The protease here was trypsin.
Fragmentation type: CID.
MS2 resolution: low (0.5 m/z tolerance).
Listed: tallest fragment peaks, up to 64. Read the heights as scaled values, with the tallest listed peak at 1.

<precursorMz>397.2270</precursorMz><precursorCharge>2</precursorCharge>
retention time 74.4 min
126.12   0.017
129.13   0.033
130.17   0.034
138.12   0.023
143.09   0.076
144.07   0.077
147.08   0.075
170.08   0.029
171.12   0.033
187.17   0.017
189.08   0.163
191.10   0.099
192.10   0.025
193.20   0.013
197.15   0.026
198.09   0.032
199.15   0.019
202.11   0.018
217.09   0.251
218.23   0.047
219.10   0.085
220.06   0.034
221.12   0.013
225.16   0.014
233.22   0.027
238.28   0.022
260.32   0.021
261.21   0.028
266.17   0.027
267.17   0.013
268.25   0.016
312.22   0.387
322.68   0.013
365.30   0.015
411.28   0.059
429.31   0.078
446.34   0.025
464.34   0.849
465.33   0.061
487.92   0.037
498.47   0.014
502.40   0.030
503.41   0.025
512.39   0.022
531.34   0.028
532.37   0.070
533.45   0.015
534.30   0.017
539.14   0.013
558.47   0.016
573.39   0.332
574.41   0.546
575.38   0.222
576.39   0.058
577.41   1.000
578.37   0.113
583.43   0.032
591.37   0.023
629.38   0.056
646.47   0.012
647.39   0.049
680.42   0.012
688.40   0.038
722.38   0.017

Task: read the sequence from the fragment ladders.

The uncharged mass of the precursor at m/z 397.2270 (2+) is 792.439 Da.

The y-ion series, read from the C-terminus, with a start of 19.018 (water plus a proton):
y1 147.08: +128.06 = K/Q
y2 218.23: +71.15 = A
y3 365.30: +147.07 = F
y4 464.34: +99.04 = V
y5 577.41: +113.07 = L/I
Mass difference, last y ion to MH+: 216.04 = possibly D + T, or E + S

Beginning at a proton (1.007), read the b ions from the N-terminus:
b2 217.09: +216.08 = possibly D + T, or E + S
b4 429.31: +212.22 = possibly D + P, or L/I + V
b5 576.39: +147.08 = F
b6 647.39: +71.00 = A
Beyond the last b ion, up to the whole peptide (MH+, less water): 128.05 = K/Q

Combined: (216.08 Da)LVFA(K/Q). These steps give only the mass of each gap. L = Leu or Ile.

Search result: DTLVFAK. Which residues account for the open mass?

DT weighs 216.075, for the gap of 216.08.
The whole peptide comes to 792.438 Da, against 792.439 measured.

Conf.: 99%
Marked peaks:
m/z 129.13: y1-H2O
m/z 130.17: y1-NH3
m/z 147.08: y1
m/z 189.08: a2
m/z 217.09: b2
m/z 218.23: y2
m/z 312.22: b3-H2O
m/z 365.30: y3
m/z 411.28: b4-H2O
m/z 429.31: b4
m/z 446.34: y4-H2O
m/z 464.34: y4
m/z 465.33: y4 M+1
m/z 576.39: b5
m/z 577.41: y5
m/z 578.37: y5 M+1
m/z 629.38: b6-H2O
m/z 647.39: b6